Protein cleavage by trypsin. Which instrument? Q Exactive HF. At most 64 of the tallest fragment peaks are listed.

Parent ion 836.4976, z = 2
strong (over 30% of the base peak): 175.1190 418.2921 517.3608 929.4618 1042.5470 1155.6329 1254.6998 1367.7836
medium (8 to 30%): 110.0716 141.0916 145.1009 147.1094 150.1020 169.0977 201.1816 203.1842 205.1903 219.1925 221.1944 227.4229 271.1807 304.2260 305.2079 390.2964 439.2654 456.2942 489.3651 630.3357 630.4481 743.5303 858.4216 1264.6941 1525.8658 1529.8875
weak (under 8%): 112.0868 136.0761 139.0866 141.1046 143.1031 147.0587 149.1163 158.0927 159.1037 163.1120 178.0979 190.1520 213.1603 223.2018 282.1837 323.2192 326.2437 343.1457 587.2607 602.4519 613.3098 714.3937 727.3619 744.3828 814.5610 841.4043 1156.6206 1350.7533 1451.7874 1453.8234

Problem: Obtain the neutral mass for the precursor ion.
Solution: In daltons, 1670.981, from (m/z − 1.00728) × 2.

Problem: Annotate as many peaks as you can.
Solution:
ion	m/z
y1	175.1190
y4	456.2942
y5	630.3357
y6	744.3828
y7	858.4216
y8	929.4618
y9	1042.5470
y10	1155.6329
y11	1254.6998
b1	418.2921
b2	517.3608
b3	630.4481
b4	743.5303
b5	814.5610
y1-NH3	158.0927
y2-NH3	271.1807
y4-NH3	439.2654
y5-NH3	613.3098
y6-NH3	727.3619
y7-NH3	841.4043
b10-NH3	1367.7836
a1	390.2964
a2	489.3651
a3	602.4519
PA internal	169.0977
VI internal	213.1603
VIL internal	326.2437
C(+71.04)PA internal	343.1457
imm(R-NH3)	112.0868

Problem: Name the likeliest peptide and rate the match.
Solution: (+304.21)-LVILANNC(+71.04)PALR, probability 90%